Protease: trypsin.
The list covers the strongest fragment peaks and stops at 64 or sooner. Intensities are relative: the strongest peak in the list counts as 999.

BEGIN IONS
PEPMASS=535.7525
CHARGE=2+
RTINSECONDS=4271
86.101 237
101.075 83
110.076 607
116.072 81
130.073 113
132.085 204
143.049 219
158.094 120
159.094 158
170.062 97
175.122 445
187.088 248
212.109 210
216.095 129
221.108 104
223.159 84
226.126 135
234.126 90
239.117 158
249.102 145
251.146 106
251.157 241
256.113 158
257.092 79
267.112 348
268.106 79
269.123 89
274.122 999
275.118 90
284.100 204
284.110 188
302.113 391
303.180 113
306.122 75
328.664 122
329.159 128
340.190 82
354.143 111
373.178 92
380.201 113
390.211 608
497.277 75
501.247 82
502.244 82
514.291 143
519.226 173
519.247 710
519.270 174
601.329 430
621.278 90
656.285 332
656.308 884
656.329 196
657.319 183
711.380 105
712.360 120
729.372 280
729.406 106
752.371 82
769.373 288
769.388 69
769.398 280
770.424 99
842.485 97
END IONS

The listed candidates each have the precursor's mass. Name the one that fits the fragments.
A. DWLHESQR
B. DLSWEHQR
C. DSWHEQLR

DWLHESQR, option A.

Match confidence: 99%
Peaks accounted for: a2 = 274.122, y5 = 656.308, y4 = 519.247, y3 = 390.211, y1 = 175.122, b2 = 302.113, internal-HE = 267.112, y6 = 769.398, b2-18 = 284.100, imm(W) = 159.094, y5^2 = 328.664, y1-17 = 158.094, y2 = 303.180, internal-HES = 354.143, y3-17 = 373.178, y4-18 = 501.247, y6-17 = 752.371